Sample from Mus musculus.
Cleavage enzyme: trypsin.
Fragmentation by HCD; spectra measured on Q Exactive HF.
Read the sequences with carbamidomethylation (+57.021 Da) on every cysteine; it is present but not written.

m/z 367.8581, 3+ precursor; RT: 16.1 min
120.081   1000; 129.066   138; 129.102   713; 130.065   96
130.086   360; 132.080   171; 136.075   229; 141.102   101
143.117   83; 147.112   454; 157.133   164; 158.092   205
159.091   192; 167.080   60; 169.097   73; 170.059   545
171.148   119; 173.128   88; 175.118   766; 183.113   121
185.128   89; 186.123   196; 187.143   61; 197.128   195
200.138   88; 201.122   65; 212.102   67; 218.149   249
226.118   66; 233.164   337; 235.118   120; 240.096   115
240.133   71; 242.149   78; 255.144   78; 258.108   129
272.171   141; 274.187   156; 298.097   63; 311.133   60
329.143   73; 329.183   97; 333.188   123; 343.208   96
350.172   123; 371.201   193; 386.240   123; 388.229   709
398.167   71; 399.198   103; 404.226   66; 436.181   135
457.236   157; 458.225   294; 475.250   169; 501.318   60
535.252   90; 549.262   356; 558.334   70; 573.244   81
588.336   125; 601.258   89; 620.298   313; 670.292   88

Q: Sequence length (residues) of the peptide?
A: Length: 10 residues.

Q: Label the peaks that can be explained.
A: 175.118: y1 +R, 274.187: y2 +V, 388.229: y3 +N, 501.318: y4 +I, 558.334: y5 +G, 601.258: b6, 158.092: y1-NH3, 371.201: y3-NH3, 398.167: b4-H2O

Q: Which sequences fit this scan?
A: DGKDQGINVR (confident)

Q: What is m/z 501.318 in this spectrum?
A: That peak, m/z 501.318, is y4: the last 4 residues (INVR), charge 1+.

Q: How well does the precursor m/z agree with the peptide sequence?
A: The theoretical m/z is 367.8598, which gives an error of -4.5 ppm.

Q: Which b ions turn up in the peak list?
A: b6.